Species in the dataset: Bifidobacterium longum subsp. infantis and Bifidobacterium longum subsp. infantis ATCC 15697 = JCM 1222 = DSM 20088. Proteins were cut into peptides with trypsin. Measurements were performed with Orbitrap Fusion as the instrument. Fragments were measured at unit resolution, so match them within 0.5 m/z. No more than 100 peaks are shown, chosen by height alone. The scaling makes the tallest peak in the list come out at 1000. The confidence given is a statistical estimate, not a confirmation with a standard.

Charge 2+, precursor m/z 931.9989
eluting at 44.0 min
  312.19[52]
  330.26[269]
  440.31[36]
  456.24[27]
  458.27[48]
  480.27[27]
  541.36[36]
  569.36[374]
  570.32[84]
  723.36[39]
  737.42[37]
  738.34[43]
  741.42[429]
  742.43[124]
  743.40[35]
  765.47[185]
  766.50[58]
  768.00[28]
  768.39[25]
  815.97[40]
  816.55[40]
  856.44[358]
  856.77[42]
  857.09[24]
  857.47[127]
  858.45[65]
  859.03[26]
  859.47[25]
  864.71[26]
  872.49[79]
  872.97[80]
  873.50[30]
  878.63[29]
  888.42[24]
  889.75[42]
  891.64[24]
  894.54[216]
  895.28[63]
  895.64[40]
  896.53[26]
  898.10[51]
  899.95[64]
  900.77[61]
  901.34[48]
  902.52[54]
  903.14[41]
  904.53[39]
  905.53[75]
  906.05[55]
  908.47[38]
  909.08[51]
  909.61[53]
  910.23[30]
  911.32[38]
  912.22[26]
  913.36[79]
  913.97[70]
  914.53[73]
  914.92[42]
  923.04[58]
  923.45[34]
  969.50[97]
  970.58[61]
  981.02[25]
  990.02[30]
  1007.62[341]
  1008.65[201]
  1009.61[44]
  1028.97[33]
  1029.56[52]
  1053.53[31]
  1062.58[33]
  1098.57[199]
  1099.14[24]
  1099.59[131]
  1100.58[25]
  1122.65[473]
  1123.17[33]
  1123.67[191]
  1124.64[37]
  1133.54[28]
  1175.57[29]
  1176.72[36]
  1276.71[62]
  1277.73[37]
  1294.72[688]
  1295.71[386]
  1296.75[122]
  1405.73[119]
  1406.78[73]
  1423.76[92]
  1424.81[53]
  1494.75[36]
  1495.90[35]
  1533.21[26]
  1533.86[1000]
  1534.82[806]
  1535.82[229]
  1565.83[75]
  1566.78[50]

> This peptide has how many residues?
Its length is 17 residues.

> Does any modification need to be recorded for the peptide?
No, none to report.

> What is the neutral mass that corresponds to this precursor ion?
1861.983 Da, which is the difference m/z − 1.00728 multiplied by 2.

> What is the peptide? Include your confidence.
ALLAAEPVELDPWQPLT
Match confidence: 99%

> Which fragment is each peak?
- y3, 330.26
- y4, 458.27
- y6, 741.42
- y7, 856.44
- y8, 969.50
- y9, 1098.57
- y11, 1294.72
- y12, 1423.76
- y13, 1494.75
- y14, 1565.83
- b6, 569.36
- b8, 765.47
- b9, 894.54
- b10, 1007.62
- b11, 1122.65
- b13, 1405.73
- b14, 1533.86
- y3-H2O, 312.19
- y11-H2O, 1276.71
- a6, 541.36
- parent-H2O(2+), 923.04
- b6 iso1, 570.32
- y6 iso1, 742.43
- b8 iso1, 766.50
- y8 iso1, 970.58
- b10 iso1, 1008.65
- y11 iso1, 1295.71
- y12 iso1, 1424.81
- y13 iso1, 1495.90
- b14 iso1, 1534.82
- y14 iso1, 1566.78